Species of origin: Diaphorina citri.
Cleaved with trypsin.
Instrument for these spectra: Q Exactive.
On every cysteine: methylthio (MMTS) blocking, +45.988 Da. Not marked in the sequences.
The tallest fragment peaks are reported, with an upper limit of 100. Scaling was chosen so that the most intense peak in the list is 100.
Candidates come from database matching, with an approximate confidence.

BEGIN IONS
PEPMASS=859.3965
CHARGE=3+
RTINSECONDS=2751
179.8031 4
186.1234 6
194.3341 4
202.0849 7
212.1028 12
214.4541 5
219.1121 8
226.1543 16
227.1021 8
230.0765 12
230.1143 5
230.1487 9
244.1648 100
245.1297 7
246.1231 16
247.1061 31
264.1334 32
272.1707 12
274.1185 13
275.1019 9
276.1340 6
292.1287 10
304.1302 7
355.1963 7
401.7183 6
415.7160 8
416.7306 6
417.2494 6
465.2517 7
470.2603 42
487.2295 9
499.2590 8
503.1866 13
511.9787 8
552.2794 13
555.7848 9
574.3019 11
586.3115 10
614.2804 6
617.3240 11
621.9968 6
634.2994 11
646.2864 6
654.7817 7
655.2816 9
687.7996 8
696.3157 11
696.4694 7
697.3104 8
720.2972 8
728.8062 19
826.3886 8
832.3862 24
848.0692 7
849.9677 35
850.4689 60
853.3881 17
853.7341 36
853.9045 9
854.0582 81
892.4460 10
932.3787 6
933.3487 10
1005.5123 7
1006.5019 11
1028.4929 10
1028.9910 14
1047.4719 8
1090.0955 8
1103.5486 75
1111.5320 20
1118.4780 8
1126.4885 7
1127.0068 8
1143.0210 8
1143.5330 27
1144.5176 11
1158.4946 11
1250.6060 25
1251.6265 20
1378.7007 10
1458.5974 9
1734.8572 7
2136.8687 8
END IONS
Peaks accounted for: 244.16 = y2 +PK; 470.26 = y4 +PE; 617.32 = y5 +F; 892.45 = y7 +FQ; 1006.50 = y8 +N; 1103.55 = y9 +P; 552.28 = y9(2+); 1250.61 = y10 +F; 1378.70 = y11 +K; 1028.49 = y17(2+); 1143.02 = y20(2+) +GGD; 292.13 = b2 +QY; 226.15 = y2-H2O; 355.20 = y3-H2O; 274.12 = b2-H2O; 275.10 = b2-NH3; 503.19 = b5-H2O; 932.38 = b9-H2O; 933.35 = b9-NH3; 654.78 = b12-H2O(2+); 655.28 = b12-NH3(2+); 728.81 = b13-NH3(2+); 1158.49 = b20-NH3(2+); 264.13 = a2; 853.39 = prec-H2O(3+); 853.73 = prec-NH3(3+); 186.12 = GK internal; 212.10 = PN internal; 227.10 = PE internal; 230.08 = GGD internal; 230.15 = TK internal; 245.13 = FP internal; 276.13 = FQ internal; 487.23 = PNFQ internal; 634.30 = PNFQF internal; 1028.99 = y17(2+) isotope
Interpretation: QYGGDGKEDM(ox)TKFPNFQFPEPK
Chance of being right: 0.90
Modifications: oxidation on M10
Formula: C116H166N28O37S
Monoisotopic mass: 2575.1689 Da
Mass error: -0.5 ppm
Share of listed intensity explained: 51%
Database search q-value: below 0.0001
Source protein: ATP synthase-coupling factor 6, mitochondrial (LOC103507338, A0A1S3CXW6)
Taxon: Diaphorina citri
Precursor neutral mass: 2575.168 Da